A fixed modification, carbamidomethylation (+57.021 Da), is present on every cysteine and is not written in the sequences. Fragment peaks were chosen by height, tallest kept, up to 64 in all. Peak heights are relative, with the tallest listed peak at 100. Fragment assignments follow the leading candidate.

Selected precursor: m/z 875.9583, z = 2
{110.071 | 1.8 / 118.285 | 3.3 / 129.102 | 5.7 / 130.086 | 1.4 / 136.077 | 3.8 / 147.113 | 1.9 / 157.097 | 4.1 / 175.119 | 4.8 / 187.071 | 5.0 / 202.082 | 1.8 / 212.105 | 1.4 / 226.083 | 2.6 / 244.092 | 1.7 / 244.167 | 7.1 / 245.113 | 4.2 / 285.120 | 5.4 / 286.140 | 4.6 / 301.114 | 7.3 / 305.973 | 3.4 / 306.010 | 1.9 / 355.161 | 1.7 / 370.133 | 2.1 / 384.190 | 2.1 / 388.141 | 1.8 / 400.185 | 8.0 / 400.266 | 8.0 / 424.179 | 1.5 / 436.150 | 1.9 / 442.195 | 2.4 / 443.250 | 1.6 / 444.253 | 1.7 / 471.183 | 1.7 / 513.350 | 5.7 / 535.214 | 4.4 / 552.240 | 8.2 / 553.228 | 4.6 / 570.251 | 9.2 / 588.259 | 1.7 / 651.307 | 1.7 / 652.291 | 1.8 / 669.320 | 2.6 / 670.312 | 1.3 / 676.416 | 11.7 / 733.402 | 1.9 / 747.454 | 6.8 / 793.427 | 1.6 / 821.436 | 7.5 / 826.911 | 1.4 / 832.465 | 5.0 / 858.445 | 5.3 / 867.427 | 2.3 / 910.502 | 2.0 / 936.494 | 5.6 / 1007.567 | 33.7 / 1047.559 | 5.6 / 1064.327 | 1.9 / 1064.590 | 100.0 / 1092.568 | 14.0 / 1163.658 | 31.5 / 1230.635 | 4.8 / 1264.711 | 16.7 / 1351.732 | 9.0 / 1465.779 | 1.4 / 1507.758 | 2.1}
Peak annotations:
147.113 → y1+
244.167 → y2+
400.266 → y3+
513.350 → y4+
676.416 → y5+
747.454 → y6+
1007.567 → y8+
1064.590 → y9+
1163.658 → y10+
1264.711 → y11+
1351.732 → y12+
1465.779 → y13+
733.402 → y13++
157.097 → b2+
286.140 → b3+
400.185 → b4+
588.259 → b6+
1507.758 → b14+
130.086 → y1-NH3+
1047.559 → y9-NH3+
570.251 → b6-H2O+
669.320 → b7-H2O+
670.312 → b7-NH3+
129.102 → a2+
187.071 → internal-GE
202.082 → internal-NS
226.083 → internal-EN-H2O
244.092 → internal-EN
301.114 → internal-GEN
136.077 → Imm-Y
Matches:
  VGENSTVGPYAYLRPK	0.99
Calculated monoisotopic mass: 1749.9050 Da
Precursor mass error: -1.7 ppm
Cleavages seen: 13 of 15
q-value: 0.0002
Source protein: Bifunctional protein GlmU (glmU, Q181B4)
Measured neutral mass: 1749.902 Da
Stretches of unproven order: V1-G2, P9-Y10

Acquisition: Sample from Clostridioides difficile 630. Recorded for this sample: strain: 630; material: spores; extract: total spore proteins, urea 8 M. enzyme=trypsin. The measurements used Q Exactive HF as the mass spectrometer and HCD for fragmentation.